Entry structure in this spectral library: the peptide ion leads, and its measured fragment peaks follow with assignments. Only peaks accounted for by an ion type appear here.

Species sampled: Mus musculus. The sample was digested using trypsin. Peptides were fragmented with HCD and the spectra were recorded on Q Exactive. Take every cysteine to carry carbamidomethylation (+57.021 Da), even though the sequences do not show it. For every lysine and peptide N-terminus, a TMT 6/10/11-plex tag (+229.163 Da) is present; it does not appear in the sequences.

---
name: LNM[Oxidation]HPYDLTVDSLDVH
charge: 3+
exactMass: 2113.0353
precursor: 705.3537
m_z: [110.072, 136.076, 156.077, 173.129, 201.124, 203.066, 215.103, 229.119, 230.170, 233.129, 235.119, 237.135, 255.145, 261.124, 298.140, 315.259, 316.151, 343.254, 370.173, 371.200, 376.151, 429.303, 431.177, 457.298, 489.235, 501.258, 540.335, 558.772, 570.289, 604.333, 615.315, 656.832, 677.394, 685.314, 713.398, 741.391]
intensity: [0.912, 0.058, 1.000, 0.073, 0.065, 0.029, 0.022, 0.022, 0.144, 0.217, 0.021, 0.078, 0.198, 0.067, 0.033, 0.038, 0.058, 0.093, 0.044, 0.060, 0.373, 0.051, 0.050, 0.285, 0.028, 0.025, 0.240, 0.166, 0.024, 0.142, 0.036, 0.127, 0.326, 0.022, 0.068, 0.172]
assignment: ["imm(H)", "imm(Y)", "y1", "int TV-28", "int TV", "int DS", "int VD", "int DL", "cleaved tag", "y4-18^2", "int HP", "y2-18", "y2", "int PY", "int TVD-18", "a1", "int TVD", "b1", "y3", "b4^2", "int PYD", "a2", "int DSLD", "b2", "int PYDL", "b6^2", "b3-64", "b7^2", "y5", "b3", "b8^2", "b9-18^2", "b4-64", "y6", "a4", "b4"]
Estimated confidence: 99%

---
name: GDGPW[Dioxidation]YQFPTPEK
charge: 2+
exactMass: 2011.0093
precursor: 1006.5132
m_z: [120.081, 136.076, 155.082, 181.097, 199.108, 227.103, 230.171, 259.197, 287.192, 288.135, 316.129, 359.249, 373.150, 376.276, 402.219, 431.246, 459.241, 505.319, 556.297, 584.363, 602.372, 703.420, 746.367, 774.363, 782.461, 800.472, 909.431, 937.426, 947.541, 1037.490, 1058.572, 1065.487, 1184.560, 1212.553, 1410.647]
intensity: [0.047, 0.093, 0.023, 0.024, 0.034, 0.031, 0.960, 0.069, 0.166, 0.029, 0.056, 0.032, 0.033, 0.713, 1.000, 0.027, 0.176, 0.059, 0.023, 0.024, 0.947, 0.087, 0.072, 0.158, 0.029, 0.391, 0.165, 0.114, 0.139, 0.084, 0.034, 0.237, 0.074, 0.091, 0.026]
assignment: ["imm(F)", "imm(Y)", "int GP", "int PT-18", "int PT", "int PE", "cleaved tag", "a1", "b1", "int PW[Dioxidation]-28", "int PW[Dioxidation]", "y1-17", "int GPW[Dioxidation]", "y1", "b2", "a3", "b3", "y2", "b4", "y3-18", "y3", "y4", "a5", "b5", "y5-18", "y5", "a6", "b6", "y6", "a7", "y7-17", "b7", "a8", "b8", "b10"]
Estimated confidence: 90%